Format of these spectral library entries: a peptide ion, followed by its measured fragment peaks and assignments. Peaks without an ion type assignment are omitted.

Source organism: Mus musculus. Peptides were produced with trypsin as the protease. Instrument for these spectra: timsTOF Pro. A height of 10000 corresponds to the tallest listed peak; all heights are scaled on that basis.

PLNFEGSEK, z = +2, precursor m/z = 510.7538
810.363(10000) <y7>
923.452(6152) <y8>
696.321(2316) <y6>
549.249(1823) <y5>
420.209(1709) <y4>
906.420(1296) <y8-NH3>
793.339(1118) <y7-NH3>
325.188(1006) <b3>
601.294(665) <b5>
727.344(519) <b7-H2O>
792.352(507) <y7-H2O>
531.242(496) <y5-H2O>
658.320(471) <b6>
345.176(444) <y3-H2O>
276.155(421) <y2>
Est. probability: 0.99